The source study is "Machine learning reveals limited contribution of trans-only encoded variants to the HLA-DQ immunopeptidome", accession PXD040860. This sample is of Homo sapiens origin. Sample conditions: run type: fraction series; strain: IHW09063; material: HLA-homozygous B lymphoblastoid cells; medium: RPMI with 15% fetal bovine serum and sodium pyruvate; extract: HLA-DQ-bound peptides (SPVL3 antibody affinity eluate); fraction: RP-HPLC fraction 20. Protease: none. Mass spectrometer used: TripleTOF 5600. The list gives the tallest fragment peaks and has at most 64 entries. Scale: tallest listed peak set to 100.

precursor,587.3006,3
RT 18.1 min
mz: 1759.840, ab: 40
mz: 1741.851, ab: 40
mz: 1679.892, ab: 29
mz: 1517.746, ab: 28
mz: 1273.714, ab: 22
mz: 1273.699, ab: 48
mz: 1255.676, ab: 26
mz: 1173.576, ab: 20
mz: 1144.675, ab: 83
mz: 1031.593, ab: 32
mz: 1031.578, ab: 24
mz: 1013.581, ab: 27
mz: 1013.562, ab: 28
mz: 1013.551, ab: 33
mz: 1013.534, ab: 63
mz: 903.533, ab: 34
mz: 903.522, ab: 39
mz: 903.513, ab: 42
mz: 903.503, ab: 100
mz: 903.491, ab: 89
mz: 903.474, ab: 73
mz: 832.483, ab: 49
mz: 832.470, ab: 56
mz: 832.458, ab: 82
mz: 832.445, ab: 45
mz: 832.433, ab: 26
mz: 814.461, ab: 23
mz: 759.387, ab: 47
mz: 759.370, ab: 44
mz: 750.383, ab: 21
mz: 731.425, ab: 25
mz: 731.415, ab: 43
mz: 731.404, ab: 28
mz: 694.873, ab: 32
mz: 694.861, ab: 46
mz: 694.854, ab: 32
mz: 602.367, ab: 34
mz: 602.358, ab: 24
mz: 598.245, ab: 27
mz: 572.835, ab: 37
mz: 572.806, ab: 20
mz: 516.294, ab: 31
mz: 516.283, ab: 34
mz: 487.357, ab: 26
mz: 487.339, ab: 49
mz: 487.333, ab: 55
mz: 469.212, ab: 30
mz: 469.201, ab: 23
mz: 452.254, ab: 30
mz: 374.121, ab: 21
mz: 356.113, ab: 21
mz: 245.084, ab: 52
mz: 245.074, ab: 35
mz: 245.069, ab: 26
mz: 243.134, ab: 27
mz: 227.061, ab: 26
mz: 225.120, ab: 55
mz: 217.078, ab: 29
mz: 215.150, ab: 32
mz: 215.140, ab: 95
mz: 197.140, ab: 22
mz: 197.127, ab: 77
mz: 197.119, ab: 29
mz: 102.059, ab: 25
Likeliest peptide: ELEDELQATEDAKLR (99%)
Mods: none
Mass error: +9.3 ppm
Matched intensity: 44%
Cleavages seen: 10 of 14
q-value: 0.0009
Measured neutral mass: 1758.880 Da
Residues the ladder does not order: E1-L2, A12-R15
What each peak is: 487.333 y4, 602.358 y5, 731.404 y6, 832.458 y7, 903.491 y8, 452.254 y8 2+, 1031.578 y9, 516.283 y9 2+, 1144.675 y10, 572.806 y10 2+, 1273.699 y11, 694.854 y12 2+, 1517.746 y13, 759.370 y13 2+, 243.134 b2, 814.461 y7-H2O, 1013.534 y9-H2O, 1255.676 y11-H2O, 750.383 y13-H2O 2+, 225.120 b2-H2O, 469.201 b4-H2O, 598.245 b5-H2O, 102.059 a1, 215.140 a2, 217.078 ED-CO internal, 245.074 ED internal, 356.113 EDE-H2O internal, 374.121 EDE internal